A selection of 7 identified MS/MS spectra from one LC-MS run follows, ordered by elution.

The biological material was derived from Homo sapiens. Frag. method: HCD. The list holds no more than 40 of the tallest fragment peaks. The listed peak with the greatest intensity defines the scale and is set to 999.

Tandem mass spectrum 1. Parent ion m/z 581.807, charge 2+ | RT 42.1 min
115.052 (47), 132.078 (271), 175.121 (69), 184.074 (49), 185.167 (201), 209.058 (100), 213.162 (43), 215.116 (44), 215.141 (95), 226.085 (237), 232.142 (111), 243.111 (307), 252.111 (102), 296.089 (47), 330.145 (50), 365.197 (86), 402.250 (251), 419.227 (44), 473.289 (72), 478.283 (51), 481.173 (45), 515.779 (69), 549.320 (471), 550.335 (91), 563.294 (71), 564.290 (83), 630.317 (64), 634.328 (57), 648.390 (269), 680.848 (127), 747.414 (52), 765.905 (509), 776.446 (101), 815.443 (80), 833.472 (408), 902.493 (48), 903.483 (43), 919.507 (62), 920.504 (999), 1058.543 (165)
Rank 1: NQSGQVFGLGR - near certain
Marked peaks:
  175.121 y1
  232.142 y2
  402.250 y4
  549.320 y5
  648.390 y6
  776.446 y7
  833.472 y8
  920.504 y9
  243.111 b2
  330.145 b3
  902.493 y9-H2O
  903.483 y9-NH3
  515.779 y10-H2O²⁺
  226.085 b2-NH3
  215.116 a2

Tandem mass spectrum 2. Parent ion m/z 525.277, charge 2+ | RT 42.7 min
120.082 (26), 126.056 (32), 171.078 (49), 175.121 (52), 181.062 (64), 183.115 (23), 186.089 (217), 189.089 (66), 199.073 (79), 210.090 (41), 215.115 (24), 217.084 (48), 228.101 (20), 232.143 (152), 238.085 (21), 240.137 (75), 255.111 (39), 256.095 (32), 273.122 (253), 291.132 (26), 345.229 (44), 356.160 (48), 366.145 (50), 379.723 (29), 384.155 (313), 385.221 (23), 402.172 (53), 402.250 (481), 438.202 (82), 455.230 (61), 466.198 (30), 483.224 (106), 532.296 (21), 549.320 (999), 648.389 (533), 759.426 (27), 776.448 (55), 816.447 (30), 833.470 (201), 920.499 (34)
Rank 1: Q[+0.9840]SGQVFGLGR - near certain
Marked peaks:
  175.121 y1
  232.143 y2
  345.229 y3
  402.250 y4
  549.320 y5
  648.389 y6
  776.448 y7
  833.470 y8
  920.499 y9
  217.084 b2
  215.115 y2-NH3
  385.221 y4-NH3
  532.296 y5-NH3
  759.426 y7-NH3
  816.447 y8-NH3
  199.073 b2-H2O
  256.095 b3-H2O
  384.155 b4-H2O
  483.224 b5-H2O
  189.089 a2
  186.089 GQ internal
  255.111 SGQ-H2O internal
  273.122 SGQ internal
  120.082 Imm-F

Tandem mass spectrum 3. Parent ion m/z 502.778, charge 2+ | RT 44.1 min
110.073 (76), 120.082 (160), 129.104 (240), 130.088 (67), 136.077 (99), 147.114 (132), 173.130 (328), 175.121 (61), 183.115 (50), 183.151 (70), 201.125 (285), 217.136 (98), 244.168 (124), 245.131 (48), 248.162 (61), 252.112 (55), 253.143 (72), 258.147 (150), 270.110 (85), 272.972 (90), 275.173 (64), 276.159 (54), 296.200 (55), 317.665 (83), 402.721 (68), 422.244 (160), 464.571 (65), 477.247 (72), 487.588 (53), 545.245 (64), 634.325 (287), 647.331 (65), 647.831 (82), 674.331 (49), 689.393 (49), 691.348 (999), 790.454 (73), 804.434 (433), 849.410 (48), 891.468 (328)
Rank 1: LSIGPDFQK - near certain
Marked peaks:
  147.114 y1
  275.173 y2
  422.244 y3
  634.325 y5
  317.665 y5²⁺
  691.348 y6
  804.434 y7
  402.721 y7²⁺
  891.468 y8
  201.125 b2
  129.104 y1-H2O
  130.088 y1-NH3
  258.147 y2-NH3
  183.115 b2-H2O
  296.200 b3-H2O
  173.130 a2
  270.110 GPD internal
  120.082 Imm-F

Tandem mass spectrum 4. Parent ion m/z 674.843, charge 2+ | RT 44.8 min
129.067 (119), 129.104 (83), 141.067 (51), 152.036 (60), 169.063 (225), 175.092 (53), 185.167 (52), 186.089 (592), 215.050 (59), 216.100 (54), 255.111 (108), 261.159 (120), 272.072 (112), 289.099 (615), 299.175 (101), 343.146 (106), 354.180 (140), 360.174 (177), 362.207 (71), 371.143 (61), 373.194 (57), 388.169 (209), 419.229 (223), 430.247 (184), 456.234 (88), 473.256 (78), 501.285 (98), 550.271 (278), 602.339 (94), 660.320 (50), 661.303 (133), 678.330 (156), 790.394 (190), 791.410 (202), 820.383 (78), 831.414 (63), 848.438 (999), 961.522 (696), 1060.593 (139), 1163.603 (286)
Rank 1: QC[+57.0215]VIGLQMGTNK - near certain
Marked peaks:
  261.159 y2
  362.207 y3
  419.229 y4
  550.271 y5
  678.330 y6
  791.410 y7
  848.438 y8
  961.522 y9
  1060.593 y10
  289.099 b2
  388.169 b3
  129.104 y1-H2O
  660.320 y6-H2O
  661.303 y6-NH3
  831.414 y8-NH3
  272.072 b2-NH3
  371.143 b3-NH3
  360.174 a3
  216.100 TN internal
  299.175 GLQ internal
  373.194 C[+57.0215]VI internal

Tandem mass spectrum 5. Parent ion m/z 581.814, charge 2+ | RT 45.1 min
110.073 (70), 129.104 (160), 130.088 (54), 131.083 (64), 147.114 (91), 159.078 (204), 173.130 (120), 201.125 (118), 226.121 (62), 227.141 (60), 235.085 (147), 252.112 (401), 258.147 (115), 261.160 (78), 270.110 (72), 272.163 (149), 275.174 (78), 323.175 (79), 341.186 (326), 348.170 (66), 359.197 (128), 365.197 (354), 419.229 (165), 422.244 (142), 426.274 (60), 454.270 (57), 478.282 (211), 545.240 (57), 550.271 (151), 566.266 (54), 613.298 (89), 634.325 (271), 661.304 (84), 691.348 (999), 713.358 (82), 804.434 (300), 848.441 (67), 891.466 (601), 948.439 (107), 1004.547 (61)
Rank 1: TGLSIGPDFQK - near certain
Marked peaks:
  147.114 y1
  275.174 y2
  422.244 y3
  634.325 y5
  691.348 y6
  804.434 y7
  891.466 y8
  1004.547 y9
  159.078 b2
  272.163 b3
  359.197 b4
  129.104 y1-H2O
  130.088 y1-NH3
  258.147 y2-NH3
  341.186 b4-H2O
  454.270 b5-H2O
  131.083 a2
  173.130 LS-CO internal
  201.125 LS internal
  270.110 GPD internal

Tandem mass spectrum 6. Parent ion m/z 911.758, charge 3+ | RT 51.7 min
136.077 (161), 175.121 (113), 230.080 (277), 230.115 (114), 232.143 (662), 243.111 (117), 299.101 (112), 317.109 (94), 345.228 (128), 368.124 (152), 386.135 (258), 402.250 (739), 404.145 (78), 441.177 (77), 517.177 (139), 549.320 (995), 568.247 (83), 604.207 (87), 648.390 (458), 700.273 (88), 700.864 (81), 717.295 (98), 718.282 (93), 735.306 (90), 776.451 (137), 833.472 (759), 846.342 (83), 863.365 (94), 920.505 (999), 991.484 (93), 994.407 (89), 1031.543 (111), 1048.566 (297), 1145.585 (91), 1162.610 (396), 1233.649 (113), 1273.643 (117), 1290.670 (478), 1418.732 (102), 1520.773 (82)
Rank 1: DNSSMSLQMGYTQGANQSGQVFGLGR - near certain
Marked peaks:
  175.121 y1
  232.143 y2
  345.228 y3
  402.250 y4
  549.320 y5
  648.390 y6
  776.451 y7
  833.472 y8
  920.505 y9
  1048.566 y10
  1162.610 y11
  1233.649 y12
  1290.670 y13
  1418.732 y14
  230.080 b2
  317.109 b3
  404.145 b4
  735.306 b7
  863.365 b8
  994.407 b9
  1031.543 y10-NH3
  1145.585 y11-NH3
  1273.643 y13-NH3
  700.864 y14-H2O²⁺
  299.101 b3-H2O
  386.135 b4-H2O
  517.177 b5-H2O
  604.207 b6-H2O
  717.295 b7-H2O
  718.282 b7-NH3
  846.342 b8-NH3
  230.115 TQ internal
  243.111 NQ internal
  136.077 Imm-Y

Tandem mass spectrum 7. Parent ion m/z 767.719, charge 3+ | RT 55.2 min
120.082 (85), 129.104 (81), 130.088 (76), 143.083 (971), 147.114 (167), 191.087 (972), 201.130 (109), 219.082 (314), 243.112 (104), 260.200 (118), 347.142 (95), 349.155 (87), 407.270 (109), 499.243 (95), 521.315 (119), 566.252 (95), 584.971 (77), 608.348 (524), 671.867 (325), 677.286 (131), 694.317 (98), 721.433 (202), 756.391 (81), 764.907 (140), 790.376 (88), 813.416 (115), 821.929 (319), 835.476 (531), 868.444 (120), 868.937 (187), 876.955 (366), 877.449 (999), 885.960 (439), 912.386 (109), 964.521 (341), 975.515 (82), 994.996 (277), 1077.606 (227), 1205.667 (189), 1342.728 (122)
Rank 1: [+42.0106]-NRSMQNWHQLENLSNFIK - near certain
Marked peaks:
  147.114 y1
  260.200 y2
  407.270 y3
  521.315 y4
  608.348 y5
  721.433 y6
  835.476 y7
  964.521 y8
  1077.606 y9
  1205.667 y10
  1342.728 y11
  671.867 y11²⁺
  764.907 y12²⁺
  821.929 y13²⁺
  885.960 y14²⁺
  994.996 y16²⁺
  129.104 y1-H2O
  130.088 y1-NH3
  756.391 y12-NH3²⁺
  813.416 y13-NH3²⁺
  876.955 y14-H2O²⁺
  877.449 y14-NH3²⁺
  191.087 SM-CO internal
  219.082 SM internal
  243.112 QN internal
  347.142 SMQ internal
  349.155 SNF internal
  566.252 QNWH internal
  120.082 Imm-F